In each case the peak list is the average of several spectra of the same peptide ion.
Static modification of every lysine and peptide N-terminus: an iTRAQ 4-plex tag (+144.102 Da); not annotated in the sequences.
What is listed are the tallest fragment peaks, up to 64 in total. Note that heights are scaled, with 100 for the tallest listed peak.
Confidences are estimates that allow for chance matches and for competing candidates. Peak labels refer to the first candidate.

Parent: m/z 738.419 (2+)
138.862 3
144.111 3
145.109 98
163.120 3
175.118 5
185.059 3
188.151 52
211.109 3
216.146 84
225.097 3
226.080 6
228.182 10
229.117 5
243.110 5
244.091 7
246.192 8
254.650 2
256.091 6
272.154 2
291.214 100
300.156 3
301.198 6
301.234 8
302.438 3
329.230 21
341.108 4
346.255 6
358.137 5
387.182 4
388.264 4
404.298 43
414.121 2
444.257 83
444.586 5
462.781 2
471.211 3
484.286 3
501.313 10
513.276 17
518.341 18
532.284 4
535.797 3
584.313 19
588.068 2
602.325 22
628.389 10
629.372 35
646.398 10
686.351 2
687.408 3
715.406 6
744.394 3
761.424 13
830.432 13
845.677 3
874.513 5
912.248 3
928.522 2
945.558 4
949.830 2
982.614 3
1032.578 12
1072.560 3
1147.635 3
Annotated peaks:
m/z 291.214: y1 +K
m/z 404.298: y2 +L
m/z 518.341: y3 +N
m/z 646.398: y4 +Q
m/z 761.424: y5 +D
m/z 874.513: y6 +L
m/z 1032.578: y8 +SA
m/z 216.146: b1 +A
m/z 329.230: b2 +L
m/z 444.257: b3 +D
m/z 602.325: b5 +SA
m/z 715.406: b6 +L
m/z 830.432: b7 +D
m/z 501.313: y3-NH3
m/z 628.389: y4-H2O
m/z 629.372: y4-NH3
m/z 744.394: y5-NH3
m/z 928.522: y7-NH3
m/z 513.276: b4-H2O
m/z 584.313: b5-H2O
m/z 188.151: a1
m/z 301.234: a2
m/z 687.408: a6
m/z 229.117: internal LD
m/z 243.110: internal QN
m/z 244.091: internal DQ
m/z 300.156: internal ALD
m/z 358.137: internal DQN
m/z 387.182: internal LDSA
m/z 145.109: intact tag
Candidate: ALDSALDQNLK
How sure: high
Mods: only the fixed ones | Chemical formula: C58[13C]6H110N16[15N]2O21 | Calculated monoisotopic mass: 1474.8235 Da | Cleavages seen: 9 of 10

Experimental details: Derived from Arabidopsis thaliana. Fragmentation type: HCD.